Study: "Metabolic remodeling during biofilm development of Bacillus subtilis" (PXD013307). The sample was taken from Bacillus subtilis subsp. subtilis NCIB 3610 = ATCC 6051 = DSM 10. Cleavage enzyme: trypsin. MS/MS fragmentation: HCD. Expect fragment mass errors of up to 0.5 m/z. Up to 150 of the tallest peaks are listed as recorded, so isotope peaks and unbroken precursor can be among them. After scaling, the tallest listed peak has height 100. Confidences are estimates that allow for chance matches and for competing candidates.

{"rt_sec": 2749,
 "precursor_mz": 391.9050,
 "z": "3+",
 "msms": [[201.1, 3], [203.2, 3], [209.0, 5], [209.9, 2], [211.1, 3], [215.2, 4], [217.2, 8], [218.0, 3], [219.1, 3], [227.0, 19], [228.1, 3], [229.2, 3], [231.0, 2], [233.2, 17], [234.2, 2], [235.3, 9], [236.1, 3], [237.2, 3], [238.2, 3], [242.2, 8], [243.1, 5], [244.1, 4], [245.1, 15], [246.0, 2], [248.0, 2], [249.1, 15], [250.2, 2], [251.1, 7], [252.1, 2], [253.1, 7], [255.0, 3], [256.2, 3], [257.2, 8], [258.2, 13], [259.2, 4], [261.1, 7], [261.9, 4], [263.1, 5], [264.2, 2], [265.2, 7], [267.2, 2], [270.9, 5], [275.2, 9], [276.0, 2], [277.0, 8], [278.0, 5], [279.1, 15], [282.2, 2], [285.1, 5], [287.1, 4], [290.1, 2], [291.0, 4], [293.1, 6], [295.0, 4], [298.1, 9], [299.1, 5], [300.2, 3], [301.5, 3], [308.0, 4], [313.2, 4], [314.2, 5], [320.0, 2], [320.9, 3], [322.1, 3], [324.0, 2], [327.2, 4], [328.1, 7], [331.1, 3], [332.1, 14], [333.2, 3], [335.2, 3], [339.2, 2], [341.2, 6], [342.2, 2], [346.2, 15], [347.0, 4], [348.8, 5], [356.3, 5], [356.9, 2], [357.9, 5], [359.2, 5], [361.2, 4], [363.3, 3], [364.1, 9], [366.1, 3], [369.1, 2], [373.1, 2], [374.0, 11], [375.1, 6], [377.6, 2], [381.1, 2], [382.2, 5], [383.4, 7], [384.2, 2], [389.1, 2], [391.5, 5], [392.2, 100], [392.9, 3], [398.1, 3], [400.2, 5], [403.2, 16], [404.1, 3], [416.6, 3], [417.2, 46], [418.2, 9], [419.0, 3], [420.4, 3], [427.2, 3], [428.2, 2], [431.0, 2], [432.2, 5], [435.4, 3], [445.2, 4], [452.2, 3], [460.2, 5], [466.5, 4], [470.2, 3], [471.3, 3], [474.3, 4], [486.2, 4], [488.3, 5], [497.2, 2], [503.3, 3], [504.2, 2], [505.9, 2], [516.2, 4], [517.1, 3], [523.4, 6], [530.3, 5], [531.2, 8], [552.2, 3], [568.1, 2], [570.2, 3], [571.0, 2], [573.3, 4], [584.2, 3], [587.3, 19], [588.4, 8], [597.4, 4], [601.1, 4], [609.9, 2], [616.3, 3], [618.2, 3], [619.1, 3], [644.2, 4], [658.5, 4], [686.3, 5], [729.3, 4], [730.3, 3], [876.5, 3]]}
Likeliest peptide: IALFAAGLAAQK
P(correct): 0.99
Modified residues: none
Formula: C55H92N14O14
Bond coverage: 7 of 11
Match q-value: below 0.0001
Species: Bacillus subtilis
Residues whose order the peaks leave open: I1-L3, A6-G7, Q11-K12
Peak assignments: y2 at 275.2, y3 at 346.2, y4 at 417.2, y5 at 530.3, y8 at 729.3, b3 at 298.1, b4 at 445.2, b5 at 516.2, y4-NH3 at 400.2, y6 or b6 at 587.3, y4+i at 418.2